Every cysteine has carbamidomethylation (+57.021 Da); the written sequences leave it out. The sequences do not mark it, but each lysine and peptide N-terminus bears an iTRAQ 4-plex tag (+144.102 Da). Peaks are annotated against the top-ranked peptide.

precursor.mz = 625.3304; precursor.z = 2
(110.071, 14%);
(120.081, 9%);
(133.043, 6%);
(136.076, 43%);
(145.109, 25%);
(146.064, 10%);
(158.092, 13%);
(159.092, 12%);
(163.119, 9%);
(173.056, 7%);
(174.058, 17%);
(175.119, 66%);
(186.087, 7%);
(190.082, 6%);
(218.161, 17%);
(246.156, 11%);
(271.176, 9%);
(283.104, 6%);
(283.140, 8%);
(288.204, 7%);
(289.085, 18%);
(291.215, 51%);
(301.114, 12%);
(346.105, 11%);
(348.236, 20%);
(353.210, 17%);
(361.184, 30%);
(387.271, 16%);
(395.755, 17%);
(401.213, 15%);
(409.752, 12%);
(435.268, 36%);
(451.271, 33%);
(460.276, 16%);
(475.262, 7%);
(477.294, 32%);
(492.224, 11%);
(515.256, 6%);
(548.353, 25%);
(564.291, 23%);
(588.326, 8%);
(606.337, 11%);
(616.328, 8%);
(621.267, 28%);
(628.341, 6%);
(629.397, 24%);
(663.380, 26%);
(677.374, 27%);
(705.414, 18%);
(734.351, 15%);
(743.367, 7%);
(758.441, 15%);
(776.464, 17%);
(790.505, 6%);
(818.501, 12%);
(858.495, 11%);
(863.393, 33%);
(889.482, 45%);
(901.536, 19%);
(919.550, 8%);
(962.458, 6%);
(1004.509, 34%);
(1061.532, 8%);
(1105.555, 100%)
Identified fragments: whole tag 145.109, y1-NH3 158.092, y1 175.119, a1 218.161, b1 246.156, y2-NH3 271.176, y2 288.204, b2 361.184, y3 387.271, b3 492.224, prec-H2O²⁺ 616.328, b4 621.267, y5 629.397, b5 734.351, y6 758.441, b6 863.393, y7 889.482, b7 962.458, y8 1004.509
First choice: TDMELEVLR [99%]
PTMs: only the fixed ones
Explained intensity: 34%
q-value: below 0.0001
Protein: Xaa-Pro dipeptidase (Pepd, Q11136)
Protein's organism: Mus musculus
Neutral mass: 1248.646 Da
Residues the ladder does not order: none

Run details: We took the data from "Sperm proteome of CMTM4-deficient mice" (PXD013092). The sample derives from Mus musculus. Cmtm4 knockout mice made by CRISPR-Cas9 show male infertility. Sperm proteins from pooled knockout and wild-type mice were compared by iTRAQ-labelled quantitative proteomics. Conditions of this sample: material: sperm; itraq mix: Cmtm4 knockout and wild type. Protein digestion was performed with trypsin. The data come from Q Exactive.